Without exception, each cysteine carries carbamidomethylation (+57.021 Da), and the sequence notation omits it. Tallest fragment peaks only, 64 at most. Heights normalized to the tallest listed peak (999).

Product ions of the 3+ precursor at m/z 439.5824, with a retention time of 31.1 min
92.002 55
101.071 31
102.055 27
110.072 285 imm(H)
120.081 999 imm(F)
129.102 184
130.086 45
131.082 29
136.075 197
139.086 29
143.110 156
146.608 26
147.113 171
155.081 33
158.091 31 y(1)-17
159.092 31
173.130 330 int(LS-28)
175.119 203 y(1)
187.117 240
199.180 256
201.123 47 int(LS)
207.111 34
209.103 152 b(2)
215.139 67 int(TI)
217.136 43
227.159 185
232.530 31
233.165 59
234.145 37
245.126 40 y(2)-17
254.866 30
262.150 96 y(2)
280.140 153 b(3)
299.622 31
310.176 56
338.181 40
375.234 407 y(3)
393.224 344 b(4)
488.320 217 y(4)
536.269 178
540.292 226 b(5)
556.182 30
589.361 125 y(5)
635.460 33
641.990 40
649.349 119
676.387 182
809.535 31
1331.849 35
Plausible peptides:
  HAALFTSTILSR: 99%
Mods: none
Calculated mass: 1315.7248 Da
Mass error: +0.4 ppm
Matched intensity: 58%
Bond coverage: 9 of 11
Stretches of unproven order: H1-A2, T6-S7

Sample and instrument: The sample analysed here came from Musa AAB Group. Fruit pulp proteomes of two plantain banana cultivars were followed from bunch emergence to maturity to study starch and sugar synthesis and breakdown. Five plants per cultivar were sampled repeatedly, one fruit per plant, at successive weeks after bunch emergence (6 to 12 weeks analysed by proteomics), combined with metabolite quantification and flux modelling. Experimental condition: material: fruit pulp; extract: phenol extraction, ammonium acetate precipitation, tryptic digest. Digested with trypsin. Mass spectrometer: Q Exactive.